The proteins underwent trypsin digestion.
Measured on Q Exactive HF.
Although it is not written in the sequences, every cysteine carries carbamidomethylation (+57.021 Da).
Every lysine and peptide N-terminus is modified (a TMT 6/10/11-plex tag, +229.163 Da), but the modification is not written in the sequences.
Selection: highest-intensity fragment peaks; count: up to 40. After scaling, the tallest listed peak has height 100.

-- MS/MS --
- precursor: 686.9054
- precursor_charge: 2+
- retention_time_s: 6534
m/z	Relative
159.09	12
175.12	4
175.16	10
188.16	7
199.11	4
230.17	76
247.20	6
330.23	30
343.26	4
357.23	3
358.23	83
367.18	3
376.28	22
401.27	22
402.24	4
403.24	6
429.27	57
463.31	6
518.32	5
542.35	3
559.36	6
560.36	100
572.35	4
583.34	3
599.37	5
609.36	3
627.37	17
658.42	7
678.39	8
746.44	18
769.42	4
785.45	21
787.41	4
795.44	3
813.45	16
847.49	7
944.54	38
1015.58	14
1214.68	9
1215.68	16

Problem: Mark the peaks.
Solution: 376.28 y1; 463.31 y2; 560.36 y3; 746.44 y4; 847.49 y5; 944.54 y6; 1015.58 y7; 358.23 b1; 429.27 b2; 627.37 b4; 813.45 b5; 542.35 y3-H2O; 609.36 b4-H2O; 795.44 b5-H2O; 330.23 a1; 401.27 a2; 599.37 a4; 785.45 a5; 678.39 precursor-NH3 2+; 199.11 PT internal; 159.09 immonium W; 230.17 whole tag

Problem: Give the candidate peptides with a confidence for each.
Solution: QAPTWPSK - confident

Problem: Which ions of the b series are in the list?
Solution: b1, b2, b4 and b5.

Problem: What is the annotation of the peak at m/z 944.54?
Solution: At m/z 944.54: y6, corresponding to the last 6 residues (PTWPSK), charge 1+.